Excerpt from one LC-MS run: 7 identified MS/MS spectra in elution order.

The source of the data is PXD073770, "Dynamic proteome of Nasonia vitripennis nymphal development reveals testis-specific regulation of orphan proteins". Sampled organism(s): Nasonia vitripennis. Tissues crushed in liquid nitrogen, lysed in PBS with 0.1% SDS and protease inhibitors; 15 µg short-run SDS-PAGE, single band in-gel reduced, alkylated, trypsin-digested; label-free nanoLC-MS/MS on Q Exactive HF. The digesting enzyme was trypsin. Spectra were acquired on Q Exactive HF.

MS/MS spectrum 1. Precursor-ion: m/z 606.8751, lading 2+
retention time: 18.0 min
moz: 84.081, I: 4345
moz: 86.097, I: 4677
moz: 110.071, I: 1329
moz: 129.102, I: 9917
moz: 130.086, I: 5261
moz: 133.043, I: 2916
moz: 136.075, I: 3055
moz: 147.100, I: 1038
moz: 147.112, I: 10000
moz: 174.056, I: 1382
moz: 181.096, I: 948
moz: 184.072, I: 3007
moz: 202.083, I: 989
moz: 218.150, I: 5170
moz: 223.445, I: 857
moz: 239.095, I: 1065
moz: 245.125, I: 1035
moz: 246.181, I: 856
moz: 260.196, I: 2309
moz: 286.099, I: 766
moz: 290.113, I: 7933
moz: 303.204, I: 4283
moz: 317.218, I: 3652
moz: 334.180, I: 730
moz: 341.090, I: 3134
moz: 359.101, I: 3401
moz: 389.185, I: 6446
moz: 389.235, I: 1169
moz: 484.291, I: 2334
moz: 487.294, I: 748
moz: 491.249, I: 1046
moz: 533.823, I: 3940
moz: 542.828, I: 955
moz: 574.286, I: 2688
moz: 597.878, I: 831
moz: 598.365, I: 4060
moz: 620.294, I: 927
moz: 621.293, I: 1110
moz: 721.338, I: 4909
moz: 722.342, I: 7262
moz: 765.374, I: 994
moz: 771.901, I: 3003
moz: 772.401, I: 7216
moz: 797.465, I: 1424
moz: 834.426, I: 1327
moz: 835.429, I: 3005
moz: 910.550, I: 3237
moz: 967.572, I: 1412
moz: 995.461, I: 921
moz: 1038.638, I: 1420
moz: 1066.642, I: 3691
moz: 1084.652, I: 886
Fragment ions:
84.081 → immonium K-NH3
86.097 → immonium L/I
129.102 → y1-H2O
130.086 → y1-NH3
147.112 → y1
246.181 → y2
303.204 → y3
334.180 → b7-NH3++
484.291 → b10++
533.823 → b11++
542.828 → y11++
597.878 → prec-H2O++
598.365 → prec-NH3++
797.465 → b8
910.550 → b9
967.572 → b10
1038.638 → a11
1066.642 → b11
1084.652 → y11
Peptide candidates:
* KTGRPSGIIGVK - 90%
Molecular formula: C53H97N17O15; Precursor mass error: +0.5 ppm; Measured neutral mass: 1211.736 Da

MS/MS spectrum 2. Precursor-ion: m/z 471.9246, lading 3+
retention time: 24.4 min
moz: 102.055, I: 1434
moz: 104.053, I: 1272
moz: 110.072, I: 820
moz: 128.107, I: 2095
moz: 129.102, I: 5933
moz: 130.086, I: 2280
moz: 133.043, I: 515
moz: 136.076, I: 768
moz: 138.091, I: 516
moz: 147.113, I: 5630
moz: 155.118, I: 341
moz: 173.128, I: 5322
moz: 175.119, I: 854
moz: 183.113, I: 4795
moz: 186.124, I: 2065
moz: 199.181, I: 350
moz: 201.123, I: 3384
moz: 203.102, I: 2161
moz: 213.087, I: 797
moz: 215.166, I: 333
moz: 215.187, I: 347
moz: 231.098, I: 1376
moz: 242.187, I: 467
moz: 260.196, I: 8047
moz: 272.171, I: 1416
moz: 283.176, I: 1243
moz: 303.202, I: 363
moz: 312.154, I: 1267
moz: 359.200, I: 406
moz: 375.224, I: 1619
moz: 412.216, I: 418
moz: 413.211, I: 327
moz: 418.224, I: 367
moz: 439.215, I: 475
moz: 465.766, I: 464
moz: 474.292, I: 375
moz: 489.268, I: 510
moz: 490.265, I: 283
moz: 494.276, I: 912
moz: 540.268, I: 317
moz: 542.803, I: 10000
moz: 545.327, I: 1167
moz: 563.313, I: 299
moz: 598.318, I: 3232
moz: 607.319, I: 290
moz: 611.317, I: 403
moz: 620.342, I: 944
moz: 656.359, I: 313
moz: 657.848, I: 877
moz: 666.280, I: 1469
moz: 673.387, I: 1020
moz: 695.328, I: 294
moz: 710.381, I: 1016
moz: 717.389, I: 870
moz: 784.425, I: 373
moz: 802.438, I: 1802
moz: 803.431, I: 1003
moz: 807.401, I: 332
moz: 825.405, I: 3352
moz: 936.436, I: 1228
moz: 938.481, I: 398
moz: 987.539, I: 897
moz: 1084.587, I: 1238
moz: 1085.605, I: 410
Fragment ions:
102.055 → immonium E
129.102 → y1-H2O
130.086 → y1-NH3
147.113 → y1
173.128 → a2
183.113 → b2-H2O
186.124 → internal GK
201.123 → b2
203.102 → internal TE-CO
213.087 → internal TE-H2O
231.098 → internal TE
242.187 → y2-H2O
260.196 → y2
283.176 → internal PGK
312.154 → b3-H2O
375.224 → y3
412.216 → internal EPGK
465.766 → y8++
474.292 → y4
494.276 → y9++
542.803 → y10++
545.327 → y5
598.318 → y11-H2O++
607.319 → y11++
611.317 → internal PGKEQA
656.359 → y6-NH3
657.848 → y12++
673.387 → y6
784.425 → y7-H2O
987.539 → y9
Peptide candidates:
* VTEPGKEQAVDLK - 99%
Molecular formula: C61H104N16O22; Precursor mass error: +0.6 ppm; From protein: T-complex protein 1 subunit delta (100118805, A0A7M7G3I7); Taxon: Nasonia vitripennis; Measured neutral mass: 1412.752 Da

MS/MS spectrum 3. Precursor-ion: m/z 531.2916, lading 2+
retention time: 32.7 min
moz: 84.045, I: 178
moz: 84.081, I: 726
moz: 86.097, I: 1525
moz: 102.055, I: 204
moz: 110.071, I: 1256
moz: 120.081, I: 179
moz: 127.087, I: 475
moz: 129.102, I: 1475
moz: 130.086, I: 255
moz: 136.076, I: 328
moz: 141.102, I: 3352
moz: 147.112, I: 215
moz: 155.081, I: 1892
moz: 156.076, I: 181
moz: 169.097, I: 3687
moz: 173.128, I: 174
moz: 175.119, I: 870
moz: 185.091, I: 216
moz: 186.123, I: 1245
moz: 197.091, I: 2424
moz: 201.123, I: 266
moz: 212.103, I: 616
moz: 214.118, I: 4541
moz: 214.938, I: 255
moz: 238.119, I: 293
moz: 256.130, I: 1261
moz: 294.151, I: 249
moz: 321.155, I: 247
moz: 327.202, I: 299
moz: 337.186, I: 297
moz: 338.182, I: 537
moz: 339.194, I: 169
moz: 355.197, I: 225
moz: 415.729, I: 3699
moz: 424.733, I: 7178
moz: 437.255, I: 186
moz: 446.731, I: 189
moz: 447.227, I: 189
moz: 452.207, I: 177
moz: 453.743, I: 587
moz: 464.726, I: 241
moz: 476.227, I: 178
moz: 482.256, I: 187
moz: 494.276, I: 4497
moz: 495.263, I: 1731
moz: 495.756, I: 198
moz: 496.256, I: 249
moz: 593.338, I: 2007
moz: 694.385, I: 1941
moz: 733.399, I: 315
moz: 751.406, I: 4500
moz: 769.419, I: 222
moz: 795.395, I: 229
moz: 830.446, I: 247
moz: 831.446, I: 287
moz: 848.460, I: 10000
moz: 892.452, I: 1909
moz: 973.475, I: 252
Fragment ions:
127.087 → internal PG-CO
136.076 → immonium Y
155.081 → internal PG
173.128 → internal TV-CO
175.119 → y1
186.123 → a2
197.091 → b2-NH3
201.123 → internal TV
212.103 → internal NP
214.118 → b2
238.119 → internal PGT-H2O
256.130 → internal PGT
321.155 → y2-NH3
338.182 → y2
355.197 → internal PGTV
415.729 → y8-H2O++
424.733 → y8++
437.255 → y3
452.207 → b5-NH3
494.276 → y4
593.338 → y5
694.385 → y6
733.399 → y7-H2O
751.406 → y7
830.446 → y8-H2O
831.446 → y8-NH3
848.460 → y8
Peptide candidates:
* VNPGTVGVYR - 99%
Molecular formula: C47H76N14O14; Precursor mass error: +2.0 ppm; Measured neutral mass: 1060.569 Da

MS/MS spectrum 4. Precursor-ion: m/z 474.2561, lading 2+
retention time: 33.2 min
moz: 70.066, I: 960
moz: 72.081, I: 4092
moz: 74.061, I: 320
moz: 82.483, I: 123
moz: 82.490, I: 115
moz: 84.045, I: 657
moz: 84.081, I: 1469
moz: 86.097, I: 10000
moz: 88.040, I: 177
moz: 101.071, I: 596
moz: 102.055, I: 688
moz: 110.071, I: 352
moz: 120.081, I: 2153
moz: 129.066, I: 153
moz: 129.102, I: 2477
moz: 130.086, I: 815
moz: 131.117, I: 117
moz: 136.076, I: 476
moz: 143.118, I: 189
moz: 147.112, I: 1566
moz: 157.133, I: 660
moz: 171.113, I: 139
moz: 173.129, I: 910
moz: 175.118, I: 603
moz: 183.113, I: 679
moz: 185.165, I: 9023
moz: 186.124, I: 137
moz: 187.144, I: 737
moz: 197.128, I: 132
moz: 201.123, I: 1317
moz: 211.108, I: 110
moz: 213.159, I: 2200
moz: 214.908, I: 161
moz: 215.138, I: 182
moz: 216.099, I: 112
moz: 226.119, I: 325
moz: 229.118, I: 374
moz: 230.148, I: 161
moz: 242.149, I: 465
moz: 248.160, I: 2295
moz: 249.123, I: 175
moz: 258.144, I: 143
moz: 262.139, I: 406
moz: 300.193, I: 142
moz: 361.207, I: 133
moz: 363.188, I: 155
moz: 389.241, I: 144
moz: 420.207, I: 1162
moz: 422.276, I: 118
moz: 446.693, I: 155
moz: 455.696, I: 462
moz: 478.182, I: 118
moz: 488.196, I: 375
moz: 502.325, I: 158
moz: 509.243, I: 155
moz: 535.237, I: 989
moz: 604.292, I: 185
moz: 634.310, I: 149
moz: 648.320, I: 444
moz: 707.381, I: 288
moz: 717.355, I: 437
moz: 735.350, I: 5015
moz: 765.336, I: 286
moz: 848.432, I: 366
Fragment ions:
72.081 → immonium V
74.061 → immonium T
84.081 → immonium K-NH3
86.097 → immonium L/I
88.040 → immonium D
129.102 → y1-H2O
130.086 → y1-NH3
147.112 → y1
173.129 → internal IS-CO
183.113 → internal IS-H2O
185.165 → a2
201.123 → internal IS
213.159 → b2
229.118 → internal LD
230.148 → y2-H2O
248.160 → y2
300.193 → b3
363.188 → y3
420.207 → y4
535.237 → y5
648.320 → y6
735.350 → y7
848.432 → y8
Peptide candidates:
* VISLDGDTK - 99%
Molecular formula: C40H70N10O16; Precursor mass error: +0.5 ppm; From protein: transketolase (100115215, A0A7M7G1J0); Taxon: Nasonia vitripennis; Measured neutral mass: 946.498 Da

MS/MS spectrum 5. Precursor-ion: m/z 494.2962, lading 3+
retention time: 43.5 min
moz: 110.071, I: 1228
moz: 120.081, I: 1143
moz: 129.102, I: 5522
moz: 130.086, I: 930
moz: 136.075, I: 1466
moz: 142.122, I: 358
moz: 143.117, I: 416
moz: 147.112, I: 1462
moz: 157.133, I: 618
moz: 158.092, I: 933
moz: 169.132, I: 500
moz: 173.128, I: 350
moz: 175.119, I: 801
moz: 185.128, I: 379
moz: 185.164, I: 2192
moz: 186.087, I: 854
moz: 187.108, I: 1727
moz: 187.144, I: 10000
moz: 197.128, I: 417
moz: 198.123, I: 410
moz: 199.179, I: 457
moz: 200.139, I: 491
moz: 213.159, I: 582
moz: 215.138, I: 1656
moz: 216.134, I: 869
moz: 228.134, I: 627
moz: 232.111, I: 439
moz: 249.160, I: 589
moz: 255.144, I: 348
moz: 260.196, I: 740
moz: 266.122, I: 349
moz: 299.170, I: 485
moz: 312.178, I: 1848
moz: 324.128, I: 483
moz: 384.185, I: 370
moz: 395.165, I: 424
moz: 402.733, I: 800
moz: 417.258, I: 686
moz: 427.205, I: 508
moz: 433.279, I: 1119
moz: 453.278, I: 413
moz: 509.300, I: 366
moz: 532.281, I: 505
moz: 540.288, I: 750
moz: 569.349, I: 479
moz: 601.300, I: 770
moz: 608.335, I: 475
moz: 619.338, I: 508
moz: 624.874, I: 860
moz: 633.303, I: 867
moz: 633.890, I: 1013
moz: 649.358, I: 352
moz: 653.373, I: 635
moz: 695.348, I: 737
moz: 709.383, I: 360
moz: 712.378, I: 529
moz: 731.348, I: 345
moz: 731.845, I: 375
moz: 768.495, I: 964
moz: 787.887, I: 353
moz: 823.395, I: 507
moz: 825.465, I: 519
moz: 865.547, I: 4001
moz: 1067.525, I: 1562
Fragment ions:
129.102 → y1-H2O
130.086 → y1-NH3
147.112 → y1
187.144 → a2
197.128 → b2-H2O
215.138 → b2
260.196 → y2
433.279 → y8++
569.349 → y11++
768.495 → y7
865.547 → y8
Peptide candidates:
* TIEGSKPPAVLQIK - 90%
Molecular formula: C67H117N17O20; Precursor mass error: +0.5 ppm; From protein: THAP4-like heme-binding domain-containing protein (A0A7M7QUU5); Taxon: Nasonia vitripennis; Measured neutral mass: 1479.867 Da

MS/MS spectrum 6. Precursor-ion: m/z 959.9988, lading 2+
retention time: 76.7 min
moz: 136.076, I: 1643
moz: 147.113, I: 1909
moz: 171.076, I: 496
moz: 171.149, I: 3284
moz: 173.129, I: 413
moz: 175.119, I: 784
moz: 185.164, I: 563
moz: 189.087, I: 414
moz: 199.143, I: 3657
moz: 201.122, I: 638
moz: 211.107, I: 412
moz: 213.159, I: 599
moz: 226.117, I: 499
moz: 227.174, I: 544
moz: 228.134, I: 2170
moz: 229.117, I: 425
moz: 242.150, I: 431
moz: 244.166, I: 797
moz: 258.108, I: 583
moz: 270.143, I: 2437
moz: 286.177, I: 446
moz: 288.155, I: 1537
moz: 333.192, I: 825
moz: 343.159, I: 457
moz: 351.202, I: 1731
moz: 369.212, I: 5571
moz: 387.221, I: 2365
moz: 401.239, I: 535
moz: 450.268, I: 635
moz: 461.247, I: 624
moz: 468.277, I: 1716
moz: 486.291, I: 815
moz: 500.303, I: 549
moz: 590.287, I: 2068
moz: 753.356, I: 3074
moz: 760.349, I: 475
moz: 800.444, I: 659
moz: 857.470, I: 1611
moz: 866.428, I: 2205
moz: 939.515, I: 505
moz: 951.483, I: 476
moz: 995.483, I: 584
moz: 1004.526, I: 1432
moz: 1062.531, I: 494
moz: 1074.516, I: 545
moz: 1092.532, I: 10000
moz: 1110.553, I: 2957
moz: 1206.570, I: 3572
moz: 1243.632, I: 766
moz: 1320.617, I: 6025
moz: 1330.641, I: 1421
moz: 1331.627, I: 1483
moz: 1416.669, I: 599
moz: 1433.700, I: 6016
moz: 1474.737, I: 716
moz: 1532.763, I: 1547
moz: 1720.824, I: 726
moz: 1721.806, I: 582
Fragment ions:
136.076 → immonium Y
147.113 → y1
171.076 → internal ST-H2O
171.149 → a2
173.129 → internal TV-CO
185.164 → internal VL-CO
189.087 → internal ST
199.143 → b2
201.122 → internal TV
213.159 → internal VL
228.134 → internal LN
258.108 → internal EQ
270.143 → internal VST-H2O
286.177 → b3
288.155 → internal VST
333.192 → y2
369.212 → b4-H2O
387.221 → b4
401.239 → internal STVL
461.247 → y3
468.277 → b5-H2O
486.291 → b5
590.287 → y4
753.356 → y5
760.349 → internal PELYEQ
866.428 → y6
951.483 → prec-NH3++
995.483 → y7
1074.516 → y8-H2O
1092.532 → y8
1206.570 → y9
1320.617 → y10
1416.669 → y11-NH3
1433.700 → y11
1532.763 → y12
1720.824 → y14
Peptide candidates:
* VVSTVLNNPELYEQWK - 99%
Molecular formula: C88H135N21O27; Precursor mass error: -0.3 ppm; From protein: Aspartate aminotransferase (100120655, A0A7M7HB28); Taxon: Nasonia vitripennis; Measured neutral mass: 1917.983 Da

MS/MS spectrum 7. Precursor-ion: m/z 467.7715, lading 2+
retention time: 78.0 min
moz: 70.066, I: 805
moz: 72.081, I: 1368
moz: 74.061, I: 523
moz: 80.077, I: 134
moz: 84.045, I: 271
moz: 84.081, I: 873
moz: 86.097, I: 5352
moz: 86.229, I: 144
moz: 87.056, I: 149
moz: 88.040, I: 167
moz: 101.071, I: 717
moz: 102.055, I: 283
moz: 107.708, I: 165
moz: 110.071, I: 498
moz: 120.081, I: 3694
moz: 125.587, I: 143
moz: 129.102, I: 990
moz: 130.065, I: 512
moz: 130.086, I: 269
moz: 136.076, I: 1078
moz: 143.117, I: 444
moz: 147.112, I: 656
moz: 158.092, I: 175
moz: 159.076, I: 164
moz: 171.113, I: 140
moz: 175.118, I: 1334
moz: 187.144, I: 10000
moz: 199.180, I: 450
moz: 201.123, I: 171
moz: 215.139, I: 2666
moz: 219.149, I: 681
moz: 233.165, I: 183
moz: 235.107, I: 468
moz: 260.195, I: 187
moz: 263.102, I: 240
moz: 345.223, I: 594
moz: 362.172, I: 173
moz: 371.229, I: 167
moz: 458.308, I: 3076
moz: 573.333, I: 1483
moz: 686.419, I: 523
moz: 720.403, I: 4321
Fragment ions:
74.061 → a1
86.097 → immonium L/I
88.040 → immonium D
120.081 → immonium F
143.117 → internal LG-CO
158.092 → y1-NH3
171.113 → internal LG
175.118 → y1
187.144 → a2
215.139 → b2
235.107 → internal FD-CO
263.102 → internal FD
345.223 → y3
458.308 → y4
573.333 → y5
720.403 → y6
Peptide candidates:
* TLFDLGLR - 99%
Molecular formula: C43H71N11O12; Precursor mass error: +0.1 ppm; From protein: NEDD8-activating enzyme E1 catalytic subunit (100117161, A0A7M7HGA5); Taxon: Nasonia vitripennis; Measured neutral mass: 933.528 Da